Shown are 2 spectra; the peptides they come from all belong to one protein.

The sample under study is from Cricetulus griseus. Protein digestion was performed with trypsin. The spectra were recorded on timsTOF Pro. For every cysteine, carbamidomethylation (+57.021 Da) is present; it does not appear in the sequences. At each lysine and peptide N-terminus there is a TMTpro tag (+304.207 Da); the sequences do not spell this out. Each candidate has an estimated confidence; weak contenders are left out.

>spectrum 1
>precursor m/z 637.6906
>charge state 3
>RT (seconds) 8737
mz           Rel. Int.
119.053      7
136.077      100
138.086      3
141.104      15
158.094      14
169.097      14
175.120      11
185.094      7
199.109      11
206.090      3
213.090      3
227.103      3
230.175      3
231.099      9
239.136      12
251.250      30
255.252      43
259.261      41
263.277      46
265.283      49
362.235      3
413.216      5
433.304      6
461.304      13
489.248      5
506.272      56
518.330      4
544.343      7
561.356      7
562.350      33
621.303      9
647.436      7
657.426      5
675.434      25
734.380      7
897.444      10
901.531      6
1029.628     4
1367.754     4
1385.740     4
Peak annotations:
136.077 → immonium Y
506.272 → y4
562.350 → b3
675.434 → b4
158.094 → y1-NH3
169.097 → int(PA)
461.304 → b2
175.120 → y1
199.109 → int(PE-CO)
897.444 → y7
621.303 → y5
734.380 → y6
544.343 → b3-H2O
647.436 → a4
901.531 → b6
433.304 → a2
657.426 → b4-H2O
489.248 → y4-NH3
362.235 → b1
227.103 → int(PE)
Likeliest peptide: GVTLPELYLDPAYR
ID confidence: 99%

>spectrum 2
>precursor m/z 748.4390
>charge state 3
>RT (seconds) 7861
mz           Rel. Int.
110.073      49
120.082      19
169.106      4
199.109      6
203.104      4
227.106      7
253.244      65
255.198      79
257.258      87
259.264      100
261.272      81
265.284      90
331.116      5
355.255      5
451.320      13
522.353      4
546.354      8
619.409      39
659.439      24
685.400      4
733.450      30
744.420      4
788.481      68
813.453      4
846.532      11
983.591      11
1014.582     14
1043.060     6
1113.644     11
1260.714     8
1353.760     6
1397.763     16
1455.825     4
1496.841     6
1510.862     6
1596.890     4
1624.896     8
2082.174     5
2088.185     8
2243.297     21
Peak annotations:
788.481 → b5
110.073 → immonium H
619.409 → y3
733.450 → y4
659.439 → b4
2243.297 → precursor
120.082 → immonium F
1397.763 → b10
1014.582 → b7
451.320 → y1
846.532 → y5
1113.644 → b8
983.591 → y6
1260.714 → b9
546.354 → b3
1624.896 → b12
1510.862 → b11
1455.825 → y10
522.353 → y2
Likeliest peptide: AGLLEPEVFHLNPAK
ID confidence: 99%

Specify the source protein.
Carnitine O-palmitoyltransferase 2, mitochondrial (Cpt2, G3GTN3).

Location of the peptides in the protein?
AGLLEPEVFHLNPAK (169-183), GVTLPELYLDPAYR (568-581).

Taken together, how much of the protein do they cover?
4% coverage, from 29 of 659 residues.